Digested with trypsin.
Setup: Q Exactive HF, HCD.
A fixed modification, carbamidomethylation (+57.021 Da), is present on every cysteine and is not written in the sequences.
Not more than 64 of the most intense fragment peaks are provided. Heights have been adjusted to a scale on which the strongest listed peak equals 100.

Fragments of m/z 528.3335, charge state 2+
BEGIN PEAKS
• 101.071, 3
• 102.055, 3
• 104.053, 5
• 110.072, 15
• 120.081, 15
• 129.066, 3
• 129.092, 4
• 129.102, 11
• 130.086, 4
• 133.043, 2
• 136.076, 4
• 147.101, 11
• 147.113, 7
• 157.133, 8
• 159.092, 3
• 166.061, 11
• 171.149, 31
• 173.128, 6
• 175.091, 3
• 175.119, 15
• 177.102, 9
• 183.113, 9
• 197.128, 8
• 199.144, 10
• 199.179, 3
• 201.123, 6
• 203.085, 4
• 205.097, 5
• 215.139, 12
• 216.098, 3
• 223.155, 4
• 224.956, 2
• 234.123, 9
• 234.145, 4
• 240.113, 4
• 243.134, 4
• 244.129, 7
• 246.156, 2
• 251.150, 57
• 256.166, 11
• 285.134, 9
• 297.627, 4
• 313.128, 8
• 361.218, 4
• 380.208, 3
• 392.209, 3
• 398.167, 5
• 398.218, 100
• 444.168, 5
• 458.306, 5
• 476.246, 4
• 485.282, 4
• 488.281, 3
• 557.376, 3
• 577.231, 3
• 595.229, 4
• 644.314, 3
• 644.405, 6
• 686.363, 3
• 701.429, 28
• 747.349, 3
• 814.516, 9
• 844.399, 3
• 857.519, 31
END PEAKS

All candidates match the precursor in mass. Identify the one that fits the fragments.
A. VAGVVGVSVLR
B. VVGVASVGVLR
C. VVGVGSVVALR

C. Matching the b and y ions to the spectrum gives 1 for A, 5 for B and 8 for C.

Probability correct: 99%
Peak annotations:
175.119  y1
458.306  y4
557.376  y5
644.405  y6
701.429  y7
857.519  y9
199.144  b2
256.166  b3
171.149  a2
244.129  VGS internal